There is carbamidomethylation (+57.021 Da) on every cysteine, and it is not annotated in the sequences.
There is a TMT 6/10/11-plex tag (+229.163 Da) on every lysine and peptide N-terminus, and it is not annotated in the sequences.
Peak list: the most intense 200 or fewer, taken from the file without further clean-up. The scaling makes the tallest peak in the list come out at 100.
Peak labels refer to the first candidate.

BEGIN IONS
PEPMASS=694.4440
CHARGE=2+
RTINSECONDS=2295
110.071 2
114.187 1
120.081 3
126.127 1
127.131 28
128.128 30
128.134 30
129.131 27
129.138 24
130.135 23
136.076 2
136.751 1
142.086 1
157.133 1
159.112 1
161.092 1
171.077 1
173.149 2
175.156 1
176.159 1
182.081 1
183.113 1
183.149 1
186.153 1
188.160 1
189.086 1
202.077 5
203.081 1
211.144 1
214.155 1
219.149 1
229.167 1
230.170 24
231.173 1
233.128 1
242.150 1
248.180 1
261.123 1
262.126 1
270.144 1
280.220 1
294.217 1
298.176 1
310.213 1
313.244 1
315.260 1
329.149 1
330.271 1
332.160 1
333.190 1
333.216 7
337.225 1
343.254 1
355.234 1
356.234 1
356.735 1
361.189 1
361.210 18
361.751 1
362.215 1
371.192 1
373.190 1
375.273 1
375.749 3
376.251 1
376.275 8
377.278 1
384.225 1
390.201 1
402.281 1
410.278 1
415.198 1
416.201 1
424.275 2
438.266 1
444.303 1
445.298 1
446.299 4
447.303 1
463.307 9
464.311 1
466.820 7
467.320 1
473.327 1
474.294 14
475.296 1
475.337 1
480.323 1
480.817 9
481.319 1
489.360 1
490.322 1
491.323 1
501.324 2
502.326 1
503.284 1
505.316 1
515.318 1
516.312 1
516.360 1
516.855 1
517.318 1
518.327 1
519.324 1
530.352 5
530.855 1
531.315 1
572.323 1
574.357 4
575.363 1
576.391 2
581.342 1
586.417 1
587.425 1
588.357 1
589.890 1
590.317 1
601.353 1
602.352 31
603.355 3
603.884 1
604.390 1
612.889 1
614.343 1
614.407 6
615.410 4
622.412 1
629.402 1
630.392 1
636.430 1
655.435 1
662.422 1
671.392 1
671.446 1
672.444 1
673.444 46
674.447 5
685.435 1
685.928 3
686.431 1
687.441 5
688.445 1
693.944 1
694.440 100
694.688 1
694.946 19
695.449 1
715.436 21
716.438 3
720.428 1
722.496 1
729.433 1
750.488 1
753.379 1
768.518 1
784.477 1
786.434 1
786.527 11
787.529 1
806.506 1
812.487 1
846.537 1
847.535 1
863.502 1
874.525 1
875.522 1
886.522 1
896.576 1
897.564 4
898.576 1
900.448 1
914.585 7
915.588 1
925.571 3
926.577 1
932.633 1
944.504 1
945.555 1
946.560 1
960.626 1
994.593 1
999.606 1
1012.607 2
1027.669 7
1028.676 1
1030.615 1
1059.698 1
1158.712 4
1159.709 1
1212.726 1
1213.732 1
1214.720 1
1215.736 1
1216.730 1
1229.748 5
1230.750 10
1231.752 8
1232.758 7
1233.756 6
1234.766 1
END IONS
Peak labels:
ion	m/z
y1 +K	376.275
y2 +S	463.307
y3 +L	576.391
y4 +P	673.444
y4 2+	337.225
y5 +L	786.527
y6 +Q	914.585
y7 +I	1027.669
b1 +M	361.210
b2 +I	474.294
b3 +Q	602.352
b4 +L	715.436
b5 +P	812.487
b6 +L	925.571
b7 +S	1012.607
y2-H2O	445.298
y4-H2O	655.435
y5-H2O	768.518
y6-H2O	896.576
y6-NH3	897.564
b7-H2O	994.593
a1	333.216
a2	446.299
a3	574.357
a4	687.441
precursor-H2O 2+	685.435
precursor-NH3 2+	685.928
precursor 2+	694.440
int LP-CO	183.149
int LP	211.144
int IQ-CO	214.155
int IQ	242.150
int PLS	298.176
int IQL	355.234
intact tag	230.170
reporter ion	126.127
reporter ion	127.131
reporter ion	128.128
reporter ion	128.134
reporter ion	129.131
reporter ion	129.138
reporter ion	130.135
intact tag iso1	231.173
b1 iso1	362.215
y1 iso1	377.278
a2 iso1	447.303
y2 iso1	464.311
b2 iso1	475.296
a3 iso1	575.363
b3 iso1	603.355
y4 iso1	674.447
precursor-NH3 2+ iso1	686.431
a4 iso1	688.445
precursor 2+ iso1	694.946
precursor 2+ iso2	695.449
b4 iso1	716.438
y5 iso1	787.529
y6 iso1	915.588
b6 iso1	926.577
y7 iso1	1028.676
Rank 1: MIQLPLSK
Estimated confidence: fairly high, 85%
Competing matches: MIQLPISK, very low, 15%
These differ only by I and L, which have the same mass.
PTMs: only the fixed ones
Calculated monoisotopic mass: 1386.8674 Da
Precursor mass error: +4.3 ppm
Bonds covered: 7 of 7
Measured neutral mass: 1386.873 Da
Residues whose order the peaks leave open: none

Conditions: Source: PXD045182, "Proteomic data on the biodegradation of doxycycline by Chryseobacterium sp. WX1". The analysed material came from Chryseobacterium sp. P567. The sample: strain: WX1; material: cells; time: 24 h; medium: doxycycline degradation medium. Enzyme: trypsin. Acquisition details: instrument Orbitrap Exploris 480, fragmentation HCD.